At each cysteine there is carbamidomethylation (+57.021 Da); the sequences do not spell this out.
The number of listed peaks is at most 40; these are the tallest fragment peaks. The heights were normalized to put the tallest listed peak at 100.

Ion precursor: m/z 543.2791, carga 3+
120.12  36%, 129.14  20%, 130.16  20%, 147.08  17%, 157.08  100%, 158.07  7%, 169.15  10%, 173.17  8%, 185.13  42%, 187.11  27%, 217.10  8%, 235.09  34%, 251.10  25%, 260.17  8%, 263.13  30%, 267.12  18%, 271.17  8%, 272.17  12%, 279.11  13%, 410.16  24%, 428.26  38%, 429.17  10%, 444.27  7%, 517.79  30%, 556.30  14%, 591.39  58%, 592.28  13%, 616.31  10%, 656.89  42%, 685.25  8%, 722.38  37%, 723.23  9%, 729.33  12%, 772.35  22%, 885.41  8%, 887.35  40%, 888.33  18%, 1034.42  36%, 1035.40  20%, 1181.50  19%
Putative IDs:
1. ALMMFFDSEKPALK (0.99)
Modifications: none
Molecular formula: C75H118N16O20S2
Calculated monoisotopic mass: 1626.8150 Da
Error: +0.3 ppm
Backbone bonds with an ion: 10 of 13
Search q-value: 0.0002
Precursor neutral mass: 1626.815 Da
Stretches of unproven order: A1-L2, S8-E9, P11-A12
Marked peaks:
120.12  36% <imm. F>, 129.14  20% <unknown>, 130.16  20% <unknown>, 147.08  17% <y(1)>, 157.08  100% <a(2)>, 158.07  7% <unknown>, 169.15  10% <unknown>, 173.17  8% <unknown>, 185.13  42% <b(2)>, 187.11  27% <unknown>, 217.10  8% <unknown>, 235.09  34% <unknown>, 251.10  25% <unknown>, 260.17  8% <y(2)>, 263.13  30% <unknown>, 267.12  18% <unknown>, 271.17  8% <unknown>, 272.17  12% <unknown>, 279.11  13% <y(5)^2>, 410.16  24% <y(4)-H2O>, 428.26  38% <y(4)>, 429.17  10% <y(4) isotope>, 444.27  7% <y(8)^2>, 517.79  30% <y(9)^2>, 556.30  14% <y(5)>, 591.39  58% <y(10)^2>, 592.28  13% <unknown>, 616.31  10% <unknown>, 656.89  42% <y(11)^2>, 685.25  8% <y(6) or b(12)^2>, 722.38  37% <y(12)^2>, 723.23  9% <unknown>, 729.33  12% <unknown>, 772.35  22% <y(7)>, 885.41  8% <unknown>, 887.35  40% <y(8)>, 888.33  18% <y(8) isotope>, 1034.42  36% <y(9)>, 1035.40  20% <y(9) isotope>, 1181.50  19% <y(10)>

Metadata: Species listed for the study: Drosophila melanogaster and Homo sapiens. The digestion used trypsin. Instrument for these spectra: Orbitrap Fusion. The fragment scans are low resolution (about ±0.5 m/z).